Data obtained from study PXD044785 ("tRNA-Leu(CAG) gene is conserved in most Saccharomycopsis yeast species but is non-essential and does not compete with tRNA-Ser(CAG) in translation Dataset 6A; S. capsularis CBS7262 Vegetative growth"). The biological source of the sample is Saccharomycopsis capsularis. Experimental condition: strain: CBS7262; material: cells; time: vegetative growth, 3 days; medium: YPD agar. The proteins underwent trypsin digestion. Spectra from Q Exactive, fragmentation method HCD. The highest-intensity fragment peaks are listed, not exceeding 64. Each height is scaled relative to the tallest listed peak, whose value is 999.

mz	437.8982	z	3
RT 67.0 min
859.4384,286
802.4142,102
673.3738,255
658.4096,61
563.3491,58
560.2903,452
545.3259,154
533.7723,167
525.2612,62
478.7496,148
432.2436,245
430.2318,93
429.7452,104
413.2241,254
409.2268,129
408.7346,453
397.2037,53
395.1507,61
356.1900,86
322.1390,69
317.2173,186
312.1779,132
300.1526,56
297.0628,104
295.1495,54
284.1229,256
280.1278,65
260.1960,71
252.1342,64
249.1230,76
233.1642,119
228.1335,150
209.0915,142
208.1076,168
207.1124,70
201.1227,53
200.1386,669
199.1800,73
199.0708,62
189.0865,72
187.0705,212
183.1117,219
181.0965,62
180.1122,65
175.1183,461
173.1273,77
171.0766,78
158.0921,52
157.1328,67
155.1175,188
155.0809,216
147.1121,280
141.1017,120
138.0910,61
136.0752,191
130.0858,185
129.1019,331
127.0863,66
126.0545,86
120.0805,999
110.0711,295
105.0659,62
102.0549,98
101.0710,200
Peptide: NLQPGEIFTHR (confidence 0.99)
Molecular formula: C58H90N18O17; Calculated mass: 1310.6731 Da; Mass error: -0.3 ppm; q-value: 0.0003; Protein: Carbonic anhydrase (DASC09_019690, A0AAV5QIS6); Measured neutral mass: 1310.673 Da; Order not shown by the fragments: N1-L2
Fragment assignments:
- 101.0710: imm. Q
- 102.0549: imm. E
- 110.0711: imm. H
- 120.0805: imm. F
- 127.0863: int(PG-CO)
- 155.0809: int(PG)
- 158.0921: y1-NH3
- 175.1183: y1
- 187.0705: int(GE)
- 200.1386: a2
- 207.1124: y3++
- 228.1335: b2
- 249.1230: int(FT)
- 284.1229: int(PGE)
- 295.1495: y2-NH3
- 300.1526: int(GEI)
- 312.1779: y2
- 356.1900: b3
- 397.2037: int(PGEI)
- 413.2241: y3
- 478.7496: y8++
- 533.7723: y9-H2O++
- 560.2903: y4
- 673.3738: y5
- 802.4142: y6
- 859.4384: y7